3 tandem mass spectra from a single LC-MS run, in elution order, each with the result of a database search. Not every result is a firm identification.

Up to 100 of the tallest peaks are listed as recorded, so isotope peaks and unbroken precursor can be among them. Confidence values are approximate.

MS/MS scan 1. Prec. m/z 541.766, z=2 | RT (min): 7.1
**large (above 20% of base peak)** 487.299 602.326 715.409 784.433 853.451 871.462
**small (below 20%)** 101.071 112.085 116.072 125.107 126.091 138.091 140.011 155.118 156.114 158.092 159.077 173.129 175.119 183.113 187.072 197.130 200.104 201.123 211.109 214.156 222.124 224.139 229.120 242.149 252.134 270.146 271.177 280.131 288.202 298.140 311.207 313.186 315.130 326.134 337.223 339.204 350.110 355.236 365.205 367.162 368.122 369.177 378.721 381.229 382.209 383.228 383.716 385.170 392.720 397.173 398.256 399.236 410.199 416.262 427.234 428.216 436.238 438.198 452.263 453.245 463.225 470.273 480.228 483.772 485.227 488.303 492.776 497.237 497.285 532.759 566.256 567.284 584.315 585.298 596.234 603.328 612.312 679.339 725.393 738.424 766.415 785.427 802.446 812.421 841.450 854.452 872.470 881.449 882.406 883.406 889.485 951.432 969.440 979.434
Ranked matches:
  LSS(ph)IDAQLR (near certain)
Mods: phosphorylation on S3 | Matched intensity: 71% | Measured neutral mass: 1081.517 Da
Peak annotations: 101.071 -> imm Q, 112.085 -> imm R-NH3, 158.092 -> y1-NH3+, 159.077 -> int DA-CO, 173.129 -> a2+, 175.119 -> y1+, 183.113 -> b2-H2O+, 187.072 -> int DA, 200.104 -> int AQ, 201.123 -> b2+, 214.156 -> int QL-CO, 229.120 -> int ID, 242.149 -> int QL, 270.146 -> b3-H3PO4+, 271.177 -> y2-NH3+, 288.202 -> y2+, 313.186 -> int AQL, 315.130 -> int DAQ, 350.110 -> b3-H2O+, 368.122 -> b3+, 383.228 -> b4-H3PO4+, 392.720 -> y7-H3PO4++, 399.236 -> y3-NH3+, 416.262 -> y3+, 428.216 -> int IDAQ, 436.238 -> y8-H3PO4++, 470.273 -> y4-NH3+, 485.227 -> y8++, 487.299 -> y4+, 488.303 -> y4+ iso1, 492.776 -> prec-H3PO4++, 532.759 -> prec-H2O++, 584.315 -> y5-H2O+, 585.298 -> y5-NH3+, 596.234 -> b5+, 602.326 -> y5+, 603.328 -> y5+ iso1, 715.409 -> y6+, 784.433 -> y7-H3PO4+, 871.462 -> y8-H3PO4+, 872.470 -> y8-H3PO4+ iso1, 882.406 -> y7+, 883.406 -> y7+ iso1, 951.432 -> y8-H2O+, 969.440 -> y8+

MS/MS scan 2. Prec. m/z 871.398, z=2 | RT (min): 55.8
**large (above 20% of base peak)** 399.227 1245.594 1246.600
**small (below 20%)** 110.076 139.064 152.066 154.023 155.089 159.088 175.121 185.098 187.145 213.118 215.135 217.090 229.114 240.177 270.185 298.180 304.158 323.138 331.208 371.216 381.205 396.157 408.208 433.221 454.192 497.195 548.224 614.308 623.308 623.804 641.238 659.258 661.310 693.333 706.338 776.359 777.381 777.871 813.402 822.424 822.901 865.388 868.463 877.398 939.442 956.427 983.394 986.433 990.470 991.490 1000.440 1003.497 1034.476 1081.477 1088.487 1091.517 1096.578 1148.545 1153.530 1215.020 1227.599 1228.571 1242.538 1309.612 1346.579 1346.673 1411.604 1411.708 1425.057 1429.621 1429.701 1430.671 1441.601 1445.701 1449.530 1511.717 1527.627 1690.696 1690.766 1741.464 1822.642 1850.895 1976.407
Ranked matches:
  TLT(ph)TPGTLTDLDEER (very likely)
  T(ph)LTTPGTLTDLDEER (long shot)
  TLTT(ph)PGTLTDLDEER (long shot)
The peaks do not settle the modification site.
Mods: phosphorylation on T3 | Matched intensity: 63% | Measured neutral mass: 1740.781 Da
Peak annotations (top candidate): 175.121 -> y1+, 187.145 -> a2+, 215.135 -> b2+, 298.180 -> b3-H3PO4+, 304.158 -> y2+, 396.157 -> b3+, 399.227 -> b4-H3PO4+, 497.195 -> b4+, 548.224 -> y4+, 614.308 -> y11-H2O++, 623.308 -> y11++, 661.310 -> y5+, 822.424 -> prec-H3PO4++, 865.388 -> b8+, 868.463 -> b9-H3PO4+, 877.398 -> y7+, 990.470 -> y8+, 1081.477 -> b10+, 1091.517 -> y9+, 1096.578 -> b11-H3PO4+, 1148.545 -> y10+, 1227.599 -> y11-H2O+, 1228.571 -> y11-NH3+, 1245.594 -> y11+, 1246.600 -> y11+ iso1, 1309.612 -> b12+, 1429.701 -> y13-H3PO4+, 1527.627 -> y13+

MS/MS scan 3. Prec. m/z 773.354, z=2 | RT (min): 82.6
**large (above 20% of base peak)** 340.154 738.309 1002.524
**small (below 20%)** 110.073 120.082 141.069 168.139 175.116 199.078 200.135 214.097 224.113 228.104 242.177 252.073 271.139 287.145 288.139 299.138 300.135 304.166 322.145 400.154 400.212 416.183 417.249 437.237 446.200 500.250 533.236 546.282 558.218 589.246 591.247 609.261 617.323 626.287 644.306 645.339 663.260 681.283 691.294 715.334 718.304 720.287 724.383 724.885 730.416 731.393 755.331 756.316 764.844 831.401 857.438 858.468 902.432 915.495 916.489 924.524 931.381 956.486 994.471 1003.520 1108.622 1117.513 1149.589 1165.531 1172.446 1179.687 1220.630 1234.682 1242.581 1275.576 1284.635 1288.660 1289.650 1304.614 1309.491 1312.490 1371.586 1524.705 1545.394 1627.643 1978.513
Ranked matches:
  S(ph)ASAFSGQLAELER (toss-up)
  SAS(ph)AFSGQLAELER (toss-up)
The peaks do not settle the modification site.
Measured neutral mass: 1544.693 Da
Peak annotations (top candidate): 120.082 -> imm F, 141.069 -> b2-H3PO4+, 175.116 -> y1+, 299.138 -> b4-H3PO4+, 304.166 -> y2+, 400.212 -> y3-NH3+, 417.249 -> y3+, 446.200 -> b5-H3PO4+, 533.236 -> b6-H3PO4+, 546.282 -> y4+, 617.323 -> y5+, 645.339 -> y12-H2O++, 718.304 -> b8-H3PO4+, 730.416 -> y6+, 764.844 -> prec-NH3++, 831.401 -> b9-H3PO4+, 858.468 -> y7+, 902.432 -> b10-H3PO4+, 915.495 -> y8+, 1002.524 -> y9+, 1003.520 -> y9+ iso1, 1149.589 -> y10+, 1220.630 -> y11+, 1371.586 -> b13+

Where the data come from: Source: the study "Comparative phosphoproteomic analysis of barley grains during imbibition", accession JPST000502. The study asks how after-ripening, which reduces grain dormancy, changes phosphosignaling in barley embryos during water imbibition. Freshly harvested and after-ripened half-grains were imbibed for 0, 1, 3 and 10 h, and the phosphoproteomes of the dissected embryos were compared. The sample: organism: Hordeum vulgare; strain: Golden Promise; material: embryo; extract: phosphopeptide enrichment (HAMMOC, titania). Protein digestion was performed with trypsin. Mass spectrometer used: TripleTOF 5600.